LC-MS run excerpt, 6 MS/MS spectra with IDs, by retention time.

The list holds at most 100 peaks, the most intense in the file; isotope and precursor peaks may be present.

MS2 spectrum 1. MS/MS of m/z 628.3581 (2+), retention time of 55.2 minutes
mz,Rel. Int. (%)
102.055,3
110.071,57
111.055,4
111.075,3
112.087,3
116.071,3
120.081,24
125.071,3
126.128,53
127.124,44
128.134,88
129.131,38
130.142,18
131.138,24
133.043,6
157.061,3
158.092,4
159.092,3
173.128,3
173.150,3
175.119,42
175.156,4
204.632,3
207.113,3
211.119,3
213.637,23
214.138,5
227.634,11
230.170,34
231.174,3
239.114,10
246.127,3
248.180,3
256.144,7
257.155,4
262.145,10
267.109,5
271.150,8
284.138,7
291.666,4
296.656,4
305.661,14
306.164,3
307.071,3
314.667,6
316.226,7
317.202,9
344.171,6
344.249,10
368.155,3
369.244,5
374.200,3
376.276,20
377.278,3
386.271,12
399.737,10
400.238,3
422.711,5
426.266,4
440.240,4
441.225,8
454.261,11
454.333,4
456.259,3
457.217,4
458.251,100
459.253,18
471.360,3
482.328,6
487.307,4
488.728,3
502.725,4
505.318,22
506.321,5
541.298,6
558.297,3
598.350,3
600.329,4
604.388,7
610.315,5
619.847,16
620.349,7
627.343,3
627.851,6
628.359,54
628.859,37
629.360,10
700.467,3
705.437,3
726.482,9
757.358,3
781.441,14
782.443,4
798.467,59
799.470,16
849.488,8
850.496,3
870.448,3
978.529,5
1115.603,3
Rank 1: (tmt)-RIPSDPWR
How sure: strong, 85%
Close rivals: anything else, very weak, 15%
Molecular formula: C54[13C]4H91N16[15N]O14
Monoisotopic mass: 1254.7036 Da
Backbone bonds with an ion: 4 of 7
Protein match: Inter-alpha-trypsin inhibitor heavy chain 4 (ITIH4, A0A8C0M760)
Order not shown by the fragments: P3-D5, P6-W7
Fragment matches: 112.087 imm(R-NH3) | 126.128 tag reporter | 127.124 tag reporter | 128.134 tag reporter | 129.131 tag reporter | 130.142 tag reporter | 131.138 tag reporter | 158.092 y1-NH3+ | 159.092 imm(W) | 175.119 y1+ | 230.170 intact tag | 231.174 intact tag isotope | 344.171 y2-NH3+ | 386.271 b1+ | 399.737 b5++ | 400.238 b5++ isotope | 440.240 y3-H2O+ | 441.225 y3-NH3+ | 458.251 y3+ | 459.253 y3+ isotope | 471.360 a2+ | 482.328 b2-NH3+ | 541.298 b7++ | 619.847 p-NH3++ | 620.349 p-NH3++ isotope | 628.359 p++ | 628.859 p++ isotope | 629.360 p++ 2nd isotope | 757.358 y6+ | 781.441 b5-NH3+ | 782.443 b5-NH3+ isotope | 798.467 b5+ | 799.470 b5+ isotope | 870.448 y7+

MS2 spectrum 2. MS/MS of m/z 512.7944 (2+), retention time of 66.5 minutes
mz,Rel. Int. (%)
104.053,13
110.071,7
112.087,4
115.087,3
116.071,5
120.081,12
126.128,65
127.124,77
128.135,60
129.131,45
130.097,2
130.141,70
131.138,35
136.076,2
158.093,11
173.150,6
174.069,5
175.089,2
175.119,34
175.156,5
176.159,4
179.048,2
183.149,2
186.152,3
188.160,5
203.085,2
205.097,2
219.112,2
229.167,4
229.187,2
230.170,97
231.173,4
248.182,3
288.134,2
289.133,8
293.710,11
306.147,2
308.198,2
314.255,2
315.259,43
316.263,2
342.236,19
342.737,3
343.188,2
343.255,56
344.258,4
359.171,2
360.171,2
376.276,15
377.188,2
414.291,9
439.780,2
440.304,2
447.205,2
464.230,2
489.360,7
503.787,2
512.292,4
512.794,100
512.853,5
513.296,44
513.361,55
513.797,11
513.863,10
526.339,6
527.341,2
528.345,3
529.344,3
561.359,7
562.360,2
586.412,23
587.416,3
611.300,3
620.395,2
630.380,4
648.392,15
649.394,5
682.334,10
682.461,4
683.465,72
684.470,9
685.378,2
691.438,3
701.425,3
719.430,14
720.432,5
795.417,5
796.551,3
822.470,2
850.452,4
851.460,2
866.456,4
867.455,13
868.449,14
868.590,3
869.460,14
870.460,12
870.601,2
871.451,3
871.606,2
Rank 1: (tmt)-IAFSAMR
How sure: very strong, 99%
Molecular formula: C43[13C]4H78N11[15N]O11S
Monoisotopic mass: 1023.5738 Da
Backbone bonds with an ion: 6 of 6
Order not shown by the fragments: none
Fragment matches: 104.053 imm(M) | 112.087 imm(R-NH3) | 120.081 imm(F) | 126.128 tag reporter | 127.124 tag reporter | 128.135 tag reporter | 129.131 tag reporter | 130.141 tag reporter | 131.138 tag reporter | 158.093 y1-NH3+ | 175.119 y1+ | 230.170 intact tag | 231.173 intact tag isotope | 288.134 int AFS-H2O | 289.133 y2-NH3+ | 306.147 int AFS | 315.259 a1+ | 316.263 a1+ isotope | 343.255 b1+ | 344.258 b1+ isotope | 414.291 b2+ | 447.205 y4-NH3+ | 464.230 y4+ | 503.787 p-H2O++ | 512.794 p++ | 513.296 p++ isotope | 513.797 p++ 2nd isotope | 561.359 b3+ | 562.360 b3+ isotope | 611.300 y5+ | 620.395 a4+ | 630.380 b4-H2O+ | 648.392 b4+ | 649.394 b4+ isotope | 682.334 y6+ | 691.438 a5+ | 701.425 b5-H2O+ | 719.430 b5+ | 720.432 b5+ isotope

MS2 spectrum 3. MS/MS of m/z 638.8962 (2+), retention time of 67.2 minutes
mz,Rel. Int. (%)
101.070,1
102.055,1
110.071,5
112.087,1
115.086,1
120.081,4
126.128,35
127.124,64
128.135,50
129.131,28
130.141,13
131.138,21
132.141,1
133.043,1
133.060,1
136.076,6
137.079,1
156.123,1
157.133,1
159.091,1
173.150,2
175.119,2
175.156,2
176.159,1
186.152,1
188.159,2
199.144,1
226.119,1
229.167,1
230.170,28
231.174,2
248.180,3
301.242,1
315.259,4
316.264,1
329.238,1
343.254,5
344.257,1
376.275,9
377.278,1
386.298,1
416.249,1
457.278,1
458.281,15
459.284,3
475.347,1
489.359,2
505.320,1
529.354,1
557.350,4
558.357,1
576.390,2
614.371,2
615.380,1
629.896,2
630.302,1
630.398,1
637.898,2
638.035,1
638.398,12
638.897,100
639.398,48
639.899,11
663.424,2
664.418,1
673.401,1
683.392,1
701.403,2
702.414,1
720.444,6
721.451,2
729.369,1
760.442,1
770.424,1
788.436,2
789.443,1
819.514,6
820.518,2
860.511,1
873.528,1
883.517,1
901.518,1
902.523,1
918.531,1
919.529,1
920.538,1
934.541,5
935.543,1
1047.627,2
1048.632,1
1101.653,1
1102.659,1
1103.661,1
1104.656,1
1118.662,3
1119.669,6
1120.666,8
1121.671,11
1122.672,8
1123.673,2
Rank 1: (tmt)-LDVGSSLK(tmt)
How sure: very strong, 99%
Molecular formula: C51[13C]8H103N11[15N]2O17
Monoisotopic mass: 1275.7804 Da
Backbone bonds with an ion: 7 of 7
Protein match: Apolipoprotein B (APOB, A0A8I3S4D1)
Order not shown by the fragments: none
Fragment matches: 126.128 tag reporter | 127.124 tag reporter | 128.135 tag reporter | 129.131 tag reporter | 130.141 tag reporter | 131.138 tag reporter | 132.141 tag reporter isotope | 230.170 intact tag | 231.174 intact tag isotope | 315.259 a1+ | 316.264 a1+ isotope | 343.254 b1+ | 344.257 b1+ isotope | 376.275 y1+ | 377.278 y1+ isotope | 458.281 b2+ | 459.284 b2+ isotope | 489.359 y2+ | 529.354 a3+ | 557.350 b3+ | 558.357 b3+ isotope | 576.390 y3+ | 614.371 b4+ | 615.380 b4+ isotope | 629.896 p-H2O++ | 630.398 p-H2O++ isotope | 638.897 p++ | 639.398 p++ isotope | 639.899 p++ 2nd isotope | 663.424 y4+ | 683.392 b5-H2O+ | 701.403 b5+ | 720.444 y5+ | 721.451 y5+ isotope | 760.442 a6+ | 770.424 b6-H2O+ | 788.436 b6+ | 789.443 b6+ isotope | 819.514 y6+ | 820.518 y6+ isotope | 873.528 a7+ | 883.517 b7-H2O+ | 901.518 b7+ | 902.523 b7+ isotope | 934.541 y7+ | 935.543 y7+ isotope

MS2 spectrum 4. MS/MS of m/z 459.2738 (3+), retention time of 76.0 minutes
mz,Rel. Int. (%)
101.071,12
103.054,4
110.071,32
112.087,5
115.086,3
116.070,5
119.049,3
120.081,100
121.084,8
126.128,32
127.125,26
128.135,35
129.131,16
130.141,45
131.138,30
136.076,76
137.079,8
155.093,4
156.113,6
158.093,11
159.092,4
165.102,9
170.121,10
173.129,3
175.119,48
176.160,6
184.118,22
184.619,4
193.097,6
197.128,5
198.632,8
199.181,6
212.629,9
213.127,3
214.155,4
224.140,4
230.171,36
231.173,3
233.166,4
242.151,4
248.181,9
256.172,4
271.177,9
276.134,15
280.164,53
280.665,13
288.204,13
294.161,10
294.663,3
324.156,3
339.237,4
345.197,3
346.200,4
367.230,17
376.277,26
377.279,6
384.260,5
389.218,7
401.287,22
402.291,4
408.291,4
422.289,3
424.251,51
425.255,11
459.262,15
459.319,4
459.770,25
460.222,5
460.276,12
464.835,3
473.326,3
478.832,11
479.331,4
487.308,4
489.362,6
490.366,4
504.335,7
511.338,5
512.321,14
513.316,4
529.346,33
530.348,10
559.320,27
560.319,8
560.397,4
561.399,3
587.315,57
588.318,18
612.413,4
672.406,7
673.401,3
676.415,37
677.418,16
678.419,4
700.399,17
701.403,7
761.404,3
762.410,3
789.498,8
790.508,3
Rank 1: (tmt)-HGYLFQLLR
How sure: very strong, 99%
Molecular formula: C63[13C]4H103N16[15N]O14
Monoisotopic mass: 1374.7975 Da
Backbone bonds with an ion: 8 of 8
Order not shown by the fragments: none
Fragment matches: 101.071 imm(Q) | 110.071 imm(H) | 112.087 imm(R-NH3) | 120.081 imm(F) | 121.084 imm(F) isotope | 126.128 tag reporter | 127.125 tag reporter | 128.135 tag reporter | 129.131 tag reporter | 130.141 tag reporter | 131.138 tag reporter | 136.076 imm(Y) | 137.079 imm(Y) isotope | 158.093 y1-NH3+ | 175.119 y1+ | 184.118 b1++ | 184.619 b1++ isotope | 212.629 b2++ | 214.155 int QL-CO | 230.171 intact tag | 231.173 intact tag isotope | 242.151 int QL | 271.177 y2-NH3+ | 276.134 int FQ | 288.204 y2+ | 294.161 b3++ | 294.663 b3++ isotope | 339.237 a1+ | 367.230 b1+ | 384.260 y3-NH3+ | 389.218 int LFQ | 401.287 y3+ | 402.291 y3+ isotope | 424.251 b2+ | 425.255 b2+ isotope | 511.338 y4-H2O+ | 512.321 y4-NH3+ | 529.346 y4+ | 530.348 y4+ isotope | 559.320 a3+ | 560.319 a3+ isotope | 587.315 b3+ | 588.318 b3+ isotope | 672.406 a4+ | 676.415 y5+ | 677.418 y5+ isotope | 678.419 y5+ 2nd isotope | 700.399 b4+ | 701.403 b4+ isotope | 789.498 y6+ | 790.508 y6+ isotope

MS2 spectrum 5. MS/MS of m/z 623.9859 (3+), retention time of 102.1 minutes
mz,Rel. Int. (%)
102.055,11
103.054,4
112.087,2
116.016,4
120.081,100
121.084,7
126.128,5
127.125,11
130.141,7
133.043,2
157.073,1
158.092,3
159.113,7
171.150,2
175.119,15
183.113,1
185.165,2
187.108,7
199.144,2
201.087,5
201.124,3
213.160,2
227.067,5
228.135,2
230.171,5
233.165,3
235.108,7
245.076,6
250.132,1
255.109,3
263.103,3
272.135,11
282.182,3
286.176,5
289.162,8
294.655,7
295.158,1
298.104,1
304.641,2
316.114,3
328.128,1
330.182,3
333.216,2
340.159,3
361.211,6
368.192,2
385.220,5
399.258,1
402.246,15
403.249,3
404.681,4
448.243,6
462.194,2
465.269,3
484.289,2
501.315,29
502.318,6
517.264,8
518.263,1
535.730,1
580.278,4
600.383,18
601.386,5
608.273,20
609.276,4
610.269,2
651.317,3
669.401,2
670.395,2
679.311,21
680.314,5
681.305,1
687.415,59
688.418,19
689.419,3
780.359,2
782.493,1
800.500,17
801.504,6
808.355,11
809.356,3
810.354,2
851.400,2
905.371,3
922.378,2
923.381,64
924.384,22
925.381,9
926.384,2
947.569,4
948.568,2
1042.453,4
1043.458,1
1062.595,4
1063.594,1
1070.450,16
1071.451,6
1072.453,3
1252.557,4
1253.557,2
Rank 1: (tmt)-MSC(cam)AEDFLSVVLNR
How sure: very strong, 99%
Molecular formula: C77[13C]4H133N20[15N]O25S2
Monoisotopic mass: 1868.9327 Da
Backbone bonds with an ion: 13 of 13
Protein match: Albumin (ALB, P49822)
Order not shown by the fragments: none
Fragment matches: 102.055 imm(E) | 112.087 imm(R-NH3) | 120.081 imm(F) | 121.084 imm(F) isotope | 126.128 tag reporter | 127.125 tag reporter | 130.141 tag reporter | 133.043 imm(C(cam)) | 158.092 y1-NH3+ | 159.113 int SV-CO | 171.150 int VV-CO | 175.119 y1+ | 183.113 int LS-H2O | 185.165 int VL-CO | 187.108 int SV | 199.144 int VV | 201.087 int AE | 201.124 int LS | 213.160 int VL | 227.067 int ED-H2O | 228.135 int LN | 230.171 intact tag | 235.108 int DF-CO | 245.076 int ED | 263.103 int DF | 272.135 y2-NH3+ | 286.176 int SVV | 289.162 y2+ | 298.104 int AED-H2O | 316.114 int AED | 333.216 a1+ | 361.211 b1+ | 385.220 y3-NH3+ | 399.258 int LSVV | 402.246 y3+ | 403.249 y3+ isotope | 448.243 b2+ | 484.289 y4-NH3+ | 501.315 y4+ | 502.318 y4+ isotope | 580.278 a3+ | 600.383 y5+ | 601.386 y5+ isotope | 608.273 b3+ | 609.276 b3+ isotope | 651.317 a4+ | 669.401 y6-H2O+ | 670.395 y6-NH3+ | 679.311 b4+ | 680.314 b4+ isotope | 687.415 y6+ | 688.418 y6+ isotope | 689.419 y6+ 2nd isotope | 780.359 a5+ | 782.493 y7-H2O+ | 800.500 y7+ | 801.504 y7+ isotope | 808.355 b5+ | 809.356 b5+ isotope | 810.354 b5+ 2nd isotope | 905.371 b6-H2O+ | 923.381 b6+ | 924.384 b6+ isotope | 925.381 b6+ 2nd isotope | 926.384 b6+ 3rd isotope | 947.569 y8+ | 948.568 y8+ isotope | 1042.453 a7+ | 1043.458 a7+ isotope | 1062.595 y9+ | 1063.594 y9+ isotope | 1070.450 b7+ | 1071.451 b7+ isotope | 1072.453 b7+ 2nd isotope | 1252.557 b9-H2O+ | 1253.557 b9-H2O+ isotope

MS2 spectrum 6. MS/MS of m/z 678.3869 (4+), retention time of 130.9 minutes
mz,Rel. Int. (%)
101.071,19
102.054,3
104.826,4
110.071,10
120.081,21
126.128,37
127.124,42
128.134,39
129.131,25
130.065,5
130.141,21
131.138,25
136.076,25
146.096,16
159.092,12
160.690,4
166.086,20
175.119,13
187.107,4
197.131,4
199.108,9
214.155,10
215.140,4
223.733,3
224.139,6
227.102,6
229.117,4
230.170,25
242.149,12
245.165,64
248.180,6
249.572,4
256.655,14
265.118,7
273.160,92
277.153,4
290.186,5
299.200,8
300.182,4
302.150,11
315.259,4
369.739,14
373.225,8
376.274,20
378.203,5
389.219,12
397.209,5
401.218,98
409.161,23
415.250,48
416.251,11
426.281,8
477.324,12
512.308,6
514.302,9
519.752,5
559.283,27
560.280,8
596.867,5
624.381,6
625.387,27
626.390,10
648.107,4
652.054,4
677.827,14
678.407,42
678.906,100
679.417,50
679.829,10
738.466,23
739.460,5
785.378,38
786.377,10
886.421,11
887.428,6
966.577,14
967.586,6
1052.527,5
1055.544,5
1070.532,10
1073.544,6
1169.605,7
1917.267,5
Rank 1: (tmt)-ANPLLIDVVTYLVALTPEPSAER
How sure: very strong, 99%
Molecular formula: C121[13C]4H205N28[15N]O37
Monoisotopic mass: 2709.5156 Da
Backbone bonds with an ion: 11 of 22
Order not shown by the fragments: A1-N2, I6-D7, V8-L12, A14-L15, P17-E18, P19-E22
Fragment matches: 102.054 imm(E) | 126.128 tag reporter | 127.124 tag reporter | 128.134 tag reporter | 129.131 tag reporter | 130.141 tag reporter | 131.138 tag reporter | 136.076 imm(Y) | 175.119 y1+ | 230.170 intact tag | 378.203 int TYL | 415.250 b2+ | 416.251 b2+ isotope | 512.308 b3+ | 559.283 y5+ | 625.387 b4+ | 626.390 b4+ isotope | 738.466 b5+ | 785.378 y7+ | 786.377 y7+ isotope | 886.421 y8+ | 887.428 y8+ isotope | 966.577 b7+ | 967.586 b7+ isotope | 1052.527 y10-H2O+ | 1070.532 y10+ | 1169.605 y11+

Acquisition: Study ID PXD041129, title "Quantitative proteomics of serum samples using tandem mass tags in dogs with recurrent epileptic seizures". The sample was taken from Canis lupus. Serum proteins reduced, alkylated, acetone precipitated, trypsin digested, TMT six-plex labeled, combined with internal standard pool; nanoLC C18 120 min gradient, Q Exactive Plus DDA Top8. Conditions of this sample: material: serum. Proteins were subjected to digestion with trypsin.